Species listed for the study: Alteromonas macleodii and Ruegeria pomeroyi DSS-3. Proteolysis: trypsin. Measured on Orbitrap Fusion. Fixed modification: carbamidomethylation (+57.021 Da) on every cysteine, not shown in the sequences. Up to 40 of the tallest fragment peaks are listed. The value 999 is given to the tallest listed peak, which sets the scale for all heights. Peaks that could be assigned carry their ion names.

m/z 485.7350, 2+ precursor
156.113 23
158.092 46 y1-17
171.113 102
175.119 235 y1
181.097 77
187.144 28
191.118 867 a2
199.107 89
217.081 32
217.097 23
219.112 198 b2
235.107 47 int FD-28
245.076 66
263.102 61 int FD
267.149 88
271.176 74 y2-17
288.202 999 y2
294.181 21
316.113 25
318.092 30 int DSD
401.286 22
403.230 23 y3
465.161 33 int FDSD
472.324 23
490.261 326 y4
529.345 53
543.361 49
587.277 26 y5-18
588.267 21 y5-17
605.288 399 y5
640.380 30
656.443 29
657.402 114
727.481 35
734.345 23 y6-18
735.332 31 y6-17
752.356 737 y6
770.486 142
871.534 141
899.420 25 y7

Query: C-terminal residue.
Residue: arginine (R).

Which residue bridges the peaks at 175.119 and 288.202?
Taking the difference yields 113.083, in agreement with leucine or isoleucine (L/I), residue mass 113.084.

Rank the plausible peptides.
- AFFDSDLR - 0.99
Probably mixed in: PTIQQLIR (2+), giving b2 199.11, y3 401.29, y4 529.35, y5 657.40, y6 770.49, y7 871.53